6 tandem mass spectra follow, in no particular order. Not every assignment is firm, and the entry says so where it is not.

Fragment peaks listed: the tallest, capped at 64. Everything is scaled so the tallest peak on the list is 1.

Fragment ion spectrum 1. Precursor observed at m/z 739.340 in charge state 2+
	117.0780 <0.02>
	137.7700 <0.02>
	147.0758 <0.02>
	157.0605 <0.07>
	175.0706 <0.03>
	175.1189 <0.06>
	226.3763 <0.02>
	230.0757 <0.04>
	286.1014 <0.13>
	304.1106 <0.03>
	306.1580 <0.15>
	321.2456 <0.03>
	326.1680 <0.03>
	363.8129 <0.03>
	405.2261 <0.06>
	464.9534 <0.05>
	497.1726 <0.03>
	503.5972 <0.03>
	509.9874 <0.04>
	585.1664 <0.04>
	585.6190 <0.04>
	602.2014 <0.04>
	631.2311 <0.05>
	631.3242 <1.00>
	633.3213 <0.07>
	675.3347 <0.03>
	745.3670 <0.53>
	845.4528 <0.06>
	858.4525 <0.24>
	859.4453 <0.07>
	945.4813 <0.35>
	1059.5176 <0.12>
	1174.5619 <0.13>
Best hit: SSEN(deam)NSLNPEVMR (confidence 0.60); else SSENNSLNPEVMR via the M+1 peak (confidence 0.25); else anything else (confidence 0.15)
A deamidated peptide is hard to tell from a heavier isotope of the unmodified one.
From protein: Chromodomain Y-like protein (CDYL, Q9Y232); Species: Homo sapiens; Measured neutral mass: 1476.665 Da
Assignments for the leading candidate:
	117.0780 <0.02> [?]
	137.7700 <0.02> [?]
	147.0758 <0.02> [a(2)+]
	157.0605 <0.07> [b(2)-H2O+]
	175.0706 <0.03> [b(2)+]
	175.1189 <0.06> [y(1)+]
	226.3763 <0.02> [?]
	230.0757 <0.04> [N(deam)N internal]
	286.1014 <0.13> [b(3)-H2O+]
	304.1106 <0.03> [b(3)+]
	306.1580 <0.15> [y(2)+]
	321.2456 <0.03> [?]
	326.1680 <0.03> [PEV internal]
	363.8129 <0.03> [?]
	405.2261 <0.06> [y(3)+]
	464.9534 <0.05> [?]
	497.1726 <0.03> [?]
	503.5972 <0.03> [?]
	509.9874 <0.04> [?]
	585.1664 <0.04> [?]
	585.6190 <0.04> [?]
	602.2014 <0.04> [b(6)-H2O+]
	631.2311 <0.05> [?]
	631.3242 <1.00> [y(5)+]
	633.3213 <0.07> [?]
	675.3347 <0.03> [?]
	745.3670 <0.53> [y(6)+]
	845.4528 <0.06> [?]
	858.4525 <0.24> [y(7)+]
	859.4453 <0.07> [?]
	945.4813 <0.35> [y(8)+]
	1059.5176 <0.12> [y(9)+]
	1174.5619 <0.13> [y(10)+]

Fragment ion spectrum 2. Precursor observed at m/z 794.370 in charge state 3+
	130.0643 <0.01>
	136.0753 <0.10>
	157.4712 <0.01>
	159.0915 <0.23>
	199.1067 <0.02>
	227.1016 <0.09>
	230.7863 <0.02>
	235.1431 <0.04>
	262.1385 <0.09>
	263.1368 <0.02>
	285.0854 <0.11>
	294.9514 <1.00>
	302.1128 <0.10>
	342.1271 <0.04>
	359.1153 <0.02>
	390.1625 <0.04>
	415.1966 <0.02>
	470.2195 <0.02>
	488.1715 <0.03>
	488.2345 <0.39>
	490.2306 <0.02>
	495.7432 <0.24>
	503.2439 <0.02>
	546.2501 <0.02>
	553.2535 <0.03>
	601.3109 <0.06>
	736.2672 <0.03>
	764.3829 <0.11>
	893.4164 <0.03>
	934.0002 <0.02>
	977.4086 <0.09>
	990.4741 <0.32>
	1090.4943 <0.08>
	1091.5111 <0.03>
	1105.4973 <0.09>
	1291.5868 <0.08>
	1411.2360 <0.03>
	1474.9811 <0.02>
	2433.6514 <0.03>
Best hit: VYENDDQLLWDPEYLPEDK (confidence 0.99)
Monoisotopic mass: 2380.0747 Da; Cleavages seen: 11 of 18; From protein: Mesoderm induction early response protein 1 (MIER1, Q8N108); Species: Homo sapiens; Measured neutral mass: 2380.088 Da
Assignments:
	130.0643 <0.01> [?]
	136.0753 <0.10> [immonium Y]
	157.4712 <0.01> [?]
	159.0915 <0.23> [immonium W]
	199.1067 <0.02> [PE-CO internal]
	227.1016 <0.09> [PE internal]
	230.7863 <0.02> [?]
	235.1431 <0.04> [a(2)+]
	262.1385 <0.09> [y(2)+]
	263.1368 <0.02> [b(2)+]
	285.0854 <0.11> [?]
	294.9514 <1.00> [?]
	302.1128 <0.10> [WD internal]
	342.1271 <0.04> [DPE internal]
	359.1153 <0.02> [END internal]
	390.1625 <0.04> [PEY internal]
	415.1966 <0.02> [LWD internal]
	470.2195 <0.02> [y(4)-H2O+]
	488.1715 <0.03> [?]
	488.2345 <0.39> [y(4)+]
	490.2306 <0.02> [?]
	495.7432 <0.24> [y(8)++]
	503.2439 <0.02> [PEYL internal]
	546.2501 <0.02> [?]
	553.2535 <0.03> [y(9)++]
	601.3109 <0.06> [y(5)+]
	736.2672 <0.03> [b(6)+]
	764.3829 <0.11> [y(6)+]
	893.4164 <0.03> [y(7)+]
	934.0002 <0.02> [?]
	977.4086 <0.09> [b(8)+]
	990.4741 <0.32> [y(8)+]
	1090.4943 <0.08> [b(9)+]
	1091.5111 <0.03> [?]
	1105.4973 <0.09> [y(9)+]
	1291.5868 <0.08> [y(10)+]
	1411.2360 <0.03> [?]
	1474.9811 <0.02> [?]
	2433.6514 <0.03> [?]

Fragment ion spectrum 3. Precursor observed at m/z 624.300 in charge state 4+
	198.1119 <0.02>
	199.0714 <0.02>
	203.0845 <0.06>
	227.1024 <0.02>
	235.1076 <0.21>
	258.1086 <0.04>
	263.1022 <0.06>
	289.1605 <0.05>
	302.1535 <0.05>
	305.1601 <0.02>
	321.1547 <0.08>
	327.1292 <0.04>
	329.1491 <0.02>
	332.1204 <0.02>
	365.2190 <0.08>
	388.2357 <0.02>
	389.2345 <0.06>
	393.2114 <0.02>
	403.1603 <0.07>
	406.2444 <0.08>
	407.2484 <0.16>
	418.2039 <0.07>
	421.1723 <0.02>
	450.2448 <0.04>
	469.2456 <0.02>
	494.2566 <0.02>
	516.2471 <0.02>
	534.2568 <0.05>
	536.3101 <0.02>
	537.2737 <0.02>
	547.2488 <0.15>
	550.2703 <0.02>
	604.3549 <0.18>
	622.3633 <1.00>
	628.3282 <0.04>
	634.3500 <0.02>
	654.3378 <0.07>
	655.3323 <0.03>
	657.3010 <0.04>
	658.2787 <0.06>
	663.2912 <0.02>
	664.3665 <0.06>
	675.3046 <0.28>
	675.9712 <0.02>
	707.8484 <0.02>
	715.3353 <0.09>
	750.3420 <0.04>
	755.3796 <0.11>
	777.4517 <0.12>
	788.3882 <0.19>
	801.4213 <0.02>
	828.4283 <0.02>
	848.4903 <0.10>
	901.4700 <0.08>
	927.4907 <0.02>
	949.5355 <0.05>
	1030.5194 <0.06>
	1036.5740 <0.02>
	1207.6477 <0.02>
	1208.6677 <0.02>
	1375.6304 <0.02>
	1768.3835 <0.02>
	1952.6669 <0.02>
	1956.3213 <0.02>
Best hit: DFSALESQLQDTQELLQEENR via the M+1 peak (confidence 0.85); else anything else (confidence 0.15)
Monoisotopic mass: 2492.1667 Da; Cleavages seen: 12 of 20; From protein: Myosin-9 (MYH9, P35579); Species: Homo sapiens; Measured neutral mass: 2493.171 Da (M+1 peak)
Assignments:
	198.1119 <0.02> [?]
	199.0714 <0.02> [?]
	203.0845 <0.06> [?]
	227.1024 <0.02> [?]
	235.1076 <0.21> [a(2)+]
	258.1086 <0.04> [?]
	263.1022 <0.06> [b(2)+]
	289.1605 <0.05> [y(2)+]
	302.1535 <0.05> [?]
	305.1601 <0.02> [?]
	321.1547 <0.08> [?]
	327.1292 <0.04> [?]
	329.1491 <0.02> [y(5)-H2O++]
	332.1204 <0.02> [b(3)-H2O+]
	365.2190 <0.08> [?]
	388.2357 <0.02> [?]
	389.2345 <0.06> [?]
	393.2114 <0.02> [?]
	403.1603 <0.07> [b(4)-H2O+]
	406.2444 <0.08> [?]
	407.2484 <0.16> [?]
	418.2039 <0.07> [y(3)+]
	421.1723 <0.02> [b(4)+]
	450.2448 <0.04> [?]
	469.2456 <0.02> [?]
	494.2566 <0.02> [?]
	516.2471 <0.02> [b(5)-H2O+]
	534.2568 <0.05> [b(5)+]
	536.3101 <0.02> [?]
	537.2737 <0.02> [?]
	547.2488 <0.15> [y(4)+]
	550.2703 <0.02> [?]
	604.3549 <0.18> [?]
	622.3633 <1.00> [?]
	628.3282 <0.04> [?]
	634.3500 <0.02> [?]
	654.3378 <0.07> [?]
	655.3323 <0.03> [?]
	657.3010 <0.04> [y(5)-H2O+]
	658.2787 <0.06> [y(5)-NH3+]
	663.2912 <0.02> [b(6)+]
	664.3665 <0.06> [?]
	675.3046 <0.28> [y(5)+]
	675.9712 <0.02> [?]
	707.8484 <0.02> [?]
	715.3353 <0.09> [?]
	750.3420 <0.04> [b(7)+]
	755.3796 <0.11> [?]
	777.4517 <0.12> [?]
	788.3882 <0.19> [y(6)+]
	801.4213 <0.02> [?]
	828.4283 <0.02> [?]
	848.4903 <0.10> [?]
	901.4700 <0.08> [y(7)+]
	927.4907 <0.02> [?]
	949.5355 <0.05> [?]
	1030.5194 <0.06> [y(8)+]
	1036.5740 <0.02> [?]
	1207.6477 <0.02> [?]
	1208.6677 <0.02> [?]
	1375.6304 <0.02> [?]
	1768.3835 <0.02> [?]
	1952.6669 <0.02> [?]
	1956.3213 <0.02> [?]

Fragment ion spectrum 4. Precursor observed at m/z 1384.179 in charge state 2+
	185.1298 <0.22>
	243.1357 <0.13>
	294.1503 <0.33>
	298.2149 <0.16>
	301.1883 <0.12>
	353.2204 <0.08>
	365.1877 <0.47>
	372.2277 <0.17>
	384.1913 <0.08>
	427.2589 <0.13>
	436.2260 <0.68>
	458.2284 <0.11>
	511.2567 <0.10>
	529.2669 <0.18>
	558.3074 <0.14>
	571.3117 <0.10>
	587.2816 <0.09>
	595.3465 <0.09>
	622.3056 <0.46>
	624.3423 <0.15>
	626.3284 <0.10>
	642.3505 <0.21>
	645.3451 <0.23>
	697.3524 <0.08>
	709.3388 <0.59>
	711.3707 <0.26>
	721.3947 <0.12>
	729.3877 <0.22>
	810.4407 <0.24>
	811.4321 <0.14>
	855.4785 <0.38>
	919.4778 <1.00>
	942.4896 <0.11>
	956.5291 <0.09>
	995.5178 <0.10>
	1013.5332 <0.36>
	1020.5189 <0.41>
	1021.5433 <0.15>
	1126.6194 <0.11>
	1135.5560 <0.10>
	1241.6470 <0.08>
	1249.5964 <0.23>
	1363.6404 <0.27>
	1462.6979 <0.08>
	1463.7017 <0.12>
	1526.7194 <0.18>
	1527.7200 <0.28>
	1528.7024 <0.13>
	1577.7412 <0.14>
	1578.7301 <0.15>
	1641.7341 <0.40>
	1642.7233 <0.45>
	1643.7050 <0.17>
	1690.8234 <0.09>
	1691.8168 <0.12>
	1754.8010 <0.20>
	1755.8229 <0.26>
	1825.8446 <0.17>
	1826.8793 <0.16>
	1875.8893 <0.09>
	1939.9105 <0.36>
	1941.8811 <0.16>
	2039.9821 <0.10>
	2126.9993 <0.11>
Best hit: ALLESGASVNALDYNNDTPLSWAAM(ox)K (confidence 0.99)
Monoisotopic mass: 2766.3171 Da; Cleavages seen: 21 of 25; From protein: Ankyrin repeat and SOCS box protein 8 (ASB8, Q9H765); Species: Homo sapiens; Measured neutral mass: 2766.343 Da
Assignments:
	185.1298 <0.22> [b(2)+]
	243.1357 <0.13> [LE internal]
	294.1503 <0.33> [y(2)+]
	298.2149 <0.16> [b(3)+]
	301.1883 <0.12> [y(3)-CH4SO+]
	353.2204 <0.08> [?]
	365.1877 <0.47> [y(3)+]
	372.2277 <0.17> [y(4)-CH4SO+]
	384.1913 <0.08> [?]
	427.2589 <0.13> [b(4)+]
	436.2260 <0.68> [y(4)+]
	458.2284 <0.11> [?]
	511.2567 <0.10> [?]
	529.2669 <0.18> [?]
	558.3074 <0.14> [y(5)-CH4SO+]
	571.3117 <0.10> [b(6)+]
	587.2816 <0.09> [?]
	595.3465 <0.09> [?]
	622.3056 <0.46> [y(5)+]
	624.3423 <0.15> [b(7)-H2O+]
	626.3284 <0.10> [?]
	642.3505 <0.21> [b(7)+]
	645.3451 <0.23> [?]
	697.3524 <0.08> [?]
	709.3388 <0.59> [y(6)+]
	711.3707 <0.26> [b(8)-H2O+]
	721.3947 <0.12> [?]
	729.3877 <0.22> [b(8)+]
	810.4407 <0.24> [b(9)-H2O+]
	811.4321 <0.14> [?]
	855.4785 <0.38> [y(8)-CH4SO+]
	919.4778 <1.00> [y(8)+]
	942.4896 <0.11> [b(10)+]
	956.5291 <0.09> [y(9)-CH4SO+]
	995.5178 <0.10> [b(11)-H2O+]
	1013.5332 <0.36> [b(11)+]
	1020.5189 <0.41> [y(9)+]
	1021.5433 <0.15> [?]
	1126.6194 <0.11> [b(12)+]
	1135.5560 <0.10> [y(10)+]
	1241.6470 <0.08> [b(13)+]
	1249.5964 <0.23> [y(11)+]
	1363.6404 <0.27> [y(12)+]
	1462.6979 <0.08> [y(13)-CH4SO+]
	1463.7017 <0.12> [y(13)-CH4SO+ iso1]
	1526.7194 <0.18> [?]
	1527.7200 <0.28> [?]
	1528.7024 <0.13> [?]
	1577.7412 <0.14> [y(14)-CH4SO+]
	1578.7301 <0.15> [?]
	1641.7341 <0.40> [y(14)+]
	1642.7233 <0.45> [?]
	1643.7050 <0.17> [?]
	1690.8234 <0.09> [y(15)-CH4SO+]
	1691.8168 <0.12> [y(15)-CH4SO+ iso1]
	1754.8010 <0.20> [?]
	1755.8229 <0.26> [?]
	1825.8446 <0.17> [y(16)+]
	1826.8793 <0.16> [?]
	1875.8893 <0.09> [y(17)-CH4SO+]
	1939.9105 <0.36> [y(17)+]
	1941.8811 <0.16> [?]
	2039.9821 <0.10> [?]
	2126.9993 <0.11> [?]

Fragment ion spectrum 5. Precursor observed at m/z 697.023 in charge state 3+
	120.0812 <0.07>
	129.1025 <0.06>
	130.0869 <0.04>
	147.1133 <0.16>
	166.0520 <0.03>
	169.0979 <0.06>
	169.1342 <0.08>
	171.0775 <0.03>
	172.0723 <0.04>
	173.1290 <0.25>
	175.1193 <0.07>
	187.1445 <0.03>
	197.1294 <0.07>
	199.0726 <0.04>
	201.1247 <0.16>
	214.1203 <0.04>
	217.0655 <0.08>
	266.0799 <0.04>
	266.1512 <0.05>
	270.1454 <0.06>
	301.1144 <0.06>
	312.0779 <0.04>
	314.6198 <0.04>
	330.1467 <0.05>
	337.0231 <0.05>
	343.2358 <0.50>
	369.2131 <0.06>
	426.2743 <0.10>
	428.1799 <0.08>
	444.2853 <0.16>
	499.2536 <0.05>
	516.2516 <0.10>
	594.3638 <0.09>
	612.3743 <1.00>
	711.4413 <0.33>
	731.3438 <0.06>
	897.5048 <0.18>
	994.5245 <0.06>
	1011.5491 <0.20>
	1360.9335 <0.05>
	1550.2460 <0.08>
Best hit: SLM(ox)SVSGAETVNGEVPATPVK (confidence 0.90)
Monoisotopic mass: 2088.0409 Da; Cleavages seen: 8 of 20; From protein: RELT-like protein 1 (RELL1, Q8IUW5); Species: Homo sapiens; Measured neutral mass: 2088.047 Da
Assignments:
	120.0812 <0.07> [?]
	129.1025 <0.06> [y(1)-H2O+]
	130.0869 <0.04> [y(1)-NH3+]
	147.1133 <0.16> [y(1)+]
	166.0520 <0.03> [?]
	169.0979 <0.06> [PA internal]
	169.1342 <0.08> [VP-CO internal]
	171.0775 <0.03> [?]
	172.0723 <0.04> [NG internal]
	173.1290 <0.25> [a(2)+]
	175.1193 <0.07> [?]
	187.1445 <0.03> [?]
	197.1294 <0.07> [VP internal]
	199.0726 <0.04> [?]
	201.1247 <0.16> [b(2)+]
	214.1203 <0.04> [VN internal]
	217.0655 <0.08> [?]
	266.0799 <0.04> [?]
	266.1512 <0.05> [?]
	270.1454 <0.06> [PAT internal]
	301.1144 <0.06> [NGE internal]
	312.0779 <0.04> [?]
	314.6198 <0.04> [?]
	330.1467 <0.05> [b(3)-H2O+]
	337.0231 <0.05> [?]
	343.2358 <0.50> [y(3)+]
	369.2131 <0.06> [VPAT internal]
	426.2743 <0.10> [y(4)-H2O+]
	428.1799 <0.08> [?]
	444.2853 <0.16> [y(4)+]
	499.2536 <0.05> [?]
	516.2516 <0.10> [b(5)-H2O+]
	594.3638 <0.09> [y(6)-H2O+]
	612.3743 <1.00> [y(6)+]
	711.4413 <0.33> [y(7)+]
	731.3438 <0.06> [b(8)-H2O+]
	897.5048 <0.18> [y(9)+]
	994.5245 <0.06> [y(10)-NH3+]
	1011.5491 <0.20> [y(10)+]
	1360.9335 <0.05> [?]
	1550.2460 <0.08> [?]

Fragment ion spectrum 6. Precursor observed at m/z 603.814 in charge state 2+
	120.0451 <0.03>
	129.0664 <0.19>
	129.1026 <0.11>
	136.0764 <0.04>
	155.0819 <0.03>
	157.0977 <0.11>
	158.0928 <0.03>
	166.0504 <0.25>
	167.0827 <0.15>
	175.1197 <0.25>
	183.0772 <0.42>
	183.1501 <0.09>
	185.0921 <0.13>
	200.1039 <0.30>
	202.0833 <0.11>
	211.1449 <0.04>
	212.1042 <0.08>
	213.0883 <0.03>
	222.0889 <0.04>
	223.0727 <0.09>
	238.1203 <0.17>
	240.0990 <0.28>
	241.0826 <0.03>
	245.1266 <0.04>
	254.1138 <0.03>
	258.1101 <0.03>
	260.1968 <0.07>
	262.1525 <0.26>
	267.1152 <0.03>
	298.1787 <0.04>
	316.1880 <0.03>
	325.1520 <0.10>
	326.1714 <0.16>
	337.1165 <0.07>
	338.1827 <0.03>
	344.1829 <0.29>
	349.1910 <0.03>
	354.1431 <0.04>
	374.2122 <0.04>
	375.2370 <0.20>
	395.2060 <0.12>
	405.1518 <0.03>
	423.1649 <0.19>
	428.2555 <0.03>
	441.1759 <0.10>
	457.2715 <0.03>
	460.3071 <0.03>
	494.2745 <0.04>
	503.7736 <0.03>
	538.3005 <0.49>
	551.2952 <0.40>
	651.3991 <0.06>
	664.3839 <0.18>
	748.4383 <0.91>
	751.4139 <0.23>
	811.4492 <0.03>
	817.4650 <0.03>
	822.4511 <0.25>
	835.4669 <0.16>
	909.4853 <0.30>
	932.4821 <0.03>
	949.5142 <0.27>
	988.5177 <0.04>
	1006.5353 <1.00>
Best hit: AQPSASLGVGYR via the M+1 peak (confidence 0.90)
Monoisotopic mass: 1204.6200 Da; Cleavages seen: 10 of 11; From protein: RNA-binding protein 14 (RBM14, Q96PK6); Species: Homo sapiens; Measured neutral mass: 1205.613 Da (M+1 peak)
Assignments:
	120.0451 <0.03> [?]
	129.0664 <0.19> [?]
	129.1026 <0.11> [?]
	136.0764 <0.04> [immonium Y]
	155.0819 <0.03> [?]
	157.0977 <0.11> [?]
	158.0928 <0.03> [y(1)-NH3+]
	166.0504 <0.25> [?]
	167.0827 <0.15> [?]
	175.1197 <0.25> [y(1)+]
	183.0772 <0.42> [b(2)-NH3+]
	183.1501 <0.09> [?]
	185.0921 <0.13> [?]
	200.1039 <0.30> [b(2)+]
	202.0833 <0.11> [?]
	211.1449 <0.04> [?]
	212.1042 <0.08> [?]
	213.0883 <0.03> [?]
	222.0889 <0.04> [?]
	223.0727 <0.09> [?]
	238.1203 <0.17> [?]
	240.0990 <0.28> [?]
	241.0826 <0.03> [?]
	245.1266 <0.04> [?]
	254.1138 <0.03> [?]
	258.1101 <0.03> [?]
	260.1968 <0.07> [?]
	262.1525 <0.26> [?]
	267.1152 <0.03> [?]
	298.1787 <0.04> [?]
	316.1880 <0.03> [?]
	325.1520 <0.10> [?]
	326.1714 <0.16> [?]
	337.1165 <0.07> [?]
	338.1827 <0.03> [y(2)+]
	344.1829 <0.29> [?]
	349.1910 <0.03> [?]
	354.1431 <0.04> [?]
	374.2122 <0.04> [?]
	375.2370 <0.20> [?]
	395.2060 <0.12> [y(3)+]
	405.1518 <0.03> [?]
	423.1649 <0.19> [?]
	428.2555 <0.03> [?]
	441.1759 <0.10> [?]
	457.2715 <0.03> [?]
	460.3071 <0.03> [?]
	494.2745 <0.04> [y(4)+]
	503.7736 <0.03> [y(10)++]
	538.3005 <0.49> [?]
	551.2952 <0.40> [y(5)+]
	651.3991 <0.06> [?]
	664.3839 <0.18> [y(6)+]
	748.4383 <0.91> [?]
	751.4139 <0.23> [y(7)+]
	811.4492 <0.03> [?]
	817.4650 <0.03> [?]
	822.4511 <0.25> [y(8)+]
	835.4669 <0.16> [?]
	909.4853 <0.30> [y(9)+]
	932.4821 <0.03> [?]
	949.5142 <0.27> [?]
	988.5177 <0.04> [y(10)-H2O+]
	1006.5353 <1.00> [y(10)+]

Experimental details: Source organism: Homo sapiens. The protease here was trypsin. Fragmented by HCD.